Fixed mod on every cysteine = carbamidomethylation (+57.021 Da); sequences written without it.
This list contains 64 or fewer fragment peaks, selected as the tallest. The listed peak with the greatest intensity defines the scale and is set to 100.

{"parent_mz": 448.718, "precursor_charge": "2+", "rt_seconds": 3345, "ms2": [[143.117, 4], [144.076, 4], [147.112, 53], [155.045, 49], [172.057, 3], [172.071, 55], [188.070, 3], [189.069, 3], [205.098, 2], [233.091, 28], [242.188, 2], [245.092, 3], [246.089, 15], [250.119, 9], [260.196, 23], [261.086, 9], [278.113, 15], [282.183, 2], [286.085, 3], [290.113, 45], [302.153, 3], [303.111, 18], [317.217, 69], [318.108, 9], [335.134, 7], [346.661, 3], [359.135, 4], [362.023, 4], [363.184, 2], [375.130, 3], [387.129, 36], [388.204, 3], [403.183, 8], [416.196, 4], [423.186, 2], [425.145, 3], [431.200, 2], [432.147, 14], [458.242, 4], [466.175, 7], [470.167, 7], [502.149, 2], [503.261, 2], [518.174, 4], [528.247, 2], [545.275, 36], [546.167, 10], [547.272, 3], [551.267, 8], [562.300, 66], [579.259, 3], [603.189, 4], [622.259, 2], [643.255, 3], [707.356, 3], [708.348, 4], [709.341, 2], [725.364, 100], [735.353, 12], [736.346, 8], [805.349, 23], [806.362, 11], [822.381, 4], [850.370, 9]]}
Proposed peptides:
  GNYNMGLK [0.99]
PTMs: none; Theoretical neutral mass: 895.4222 Da; Explained intensity: 66%; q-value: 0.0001; Protein match: Large ribosomal subunit protein uL5 (rplE, Q6MJ25); Residues: 126-133; Observed mass: 895.421 Da; Order not fixed by the main ion series: G1-N2, N4-M5
Identified fragments: 725.36 (y6), 317.22 (y3), 562.30 (y5), 172.07 (b2), 147.11 (y1), 155.05 (b2-NH3), 545.28 (y5-NH3), 260.20 (y2), 303.11 (int(NMG)), 278.11 (int(NY)), 246.09 (int(NM)), 432.15 (b4-NH3), 318.11 (b3-NH3), 250.12 (int(NY-CO)), 466.18 (int(YNMG)), 335.13 (b3), 822.38 (y7-NH3), 416.20 (int(NMGL)), 144.08 (a2), 302.15 (int(MGL)), 189.07 (int(MG)), 363.18 (y6++), 242.19 (y2-H2O)

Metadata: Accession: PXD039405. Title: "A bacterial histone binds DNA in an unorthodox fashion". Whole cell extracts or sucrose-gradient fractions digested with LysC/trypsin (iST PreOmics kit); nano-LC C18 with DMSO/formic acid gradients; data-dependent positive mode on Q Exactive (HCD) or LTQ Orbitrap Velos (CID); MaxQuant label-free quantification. The sample: organism: Bdellovibrio bacteriovorus; material: cells; extract: whole cell extract; method: Q Exactive, HCD, 120 min gradient. For digestion, trypsin was used. Precursors were fragmented using HCD.